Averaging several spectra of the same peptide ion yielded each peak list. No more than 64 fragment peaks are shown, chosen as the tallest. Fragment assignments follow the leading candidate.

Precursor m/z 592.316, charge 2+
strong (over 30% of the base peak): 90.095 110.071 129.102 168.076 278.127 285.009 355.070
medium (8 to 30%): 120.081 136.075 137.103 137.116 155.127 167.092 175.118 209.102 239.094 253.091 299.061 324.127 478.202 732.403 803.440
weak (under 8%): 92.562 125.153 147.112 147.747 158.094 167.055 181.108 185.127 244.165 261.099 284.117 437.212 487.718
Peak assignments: 175.118 (y1) | 278.127 (y2) | 732.403 (y6) | 803.440 (y7) | 158.094 (y1-NH3) | 261.099 (y2-NH3) | 324.127 (internal DHA) | 437.212 (internal DHAL) | 110.071 (immonium H)
Possible peptides: {"KDHALLIDCR": "90%"}
Modifications: none
Monoisotopic mass: 1182.6179 Da
Bond coverage: 4 of 9
Species: Escherichia coli
Stretches of unproven order: K1-H3, L5-D8

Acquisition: Species sampled: Escherichia coli. How were the ions fragmented? By HCD.